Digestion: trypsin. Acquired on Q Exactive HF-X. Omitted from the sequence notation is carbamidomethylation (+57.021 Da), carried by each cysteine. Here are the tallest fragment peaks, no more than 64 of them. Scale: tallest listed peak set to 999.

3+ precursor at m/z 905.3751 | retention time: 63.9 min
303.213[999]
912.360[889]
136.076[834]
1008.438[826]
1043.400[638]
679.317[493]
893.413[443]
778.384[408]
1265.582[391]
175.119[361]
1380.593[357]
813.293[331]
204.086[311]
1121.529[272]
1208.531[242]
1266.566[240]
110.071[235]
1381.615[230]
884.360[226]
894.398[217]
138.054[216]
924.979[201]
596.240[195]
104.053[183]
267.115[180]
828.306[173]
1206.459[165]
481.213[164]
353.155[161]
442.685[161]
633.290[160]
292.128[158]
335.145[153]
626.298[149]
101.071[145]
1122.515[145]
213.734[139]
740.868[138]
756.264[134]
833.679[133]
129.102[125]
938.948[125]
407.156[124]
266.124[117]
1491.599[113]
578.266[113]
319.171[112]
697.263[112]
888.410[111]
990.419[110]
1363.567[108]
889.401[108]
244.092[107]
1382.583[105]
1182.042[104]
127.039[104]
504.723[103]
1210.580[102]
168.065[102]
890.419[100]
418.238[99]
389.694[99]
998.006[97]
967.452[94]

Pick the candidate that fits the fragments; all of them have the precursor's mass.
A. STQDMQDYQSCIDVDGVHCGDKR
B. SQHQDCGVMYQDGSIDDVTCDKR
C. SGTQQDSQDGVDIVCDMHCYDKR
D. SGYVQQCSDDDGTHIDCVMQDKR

Choose B, SQHQDCGVMYQDGSIDDVTCDKR.

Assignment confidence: 0.99
Peak assignments: 303.213 y2, 912.360 b8, 136.076 Y immonium, 1008.438 y8, 1043.400 b9, 679.317 y5, 893.413 y7, 778.384 y6, 1265.582 y11, 175.119 y1, 1380.593 y12, 813.293 b7, 1121.529 y9, 110.071 H immonium, 884.360 a8, 596.240 b5, 104.053 M immonium, 1206.459 b10, 481.213 b4, 353.155 b3, 633.290 y11++, 292.128 YQ internal, 335.145 b3-H2O, 101.071 Q immonium, 756.264 b6, 833.679 y21+++, 407.156 b7++, 266.124 QH internal, 578.266 y4, 990.419 y8-H2O, 1363.567 y12-NH3, 244.092 QD internal, 504.723 y8++, 418.238 y3, 389.694 y6++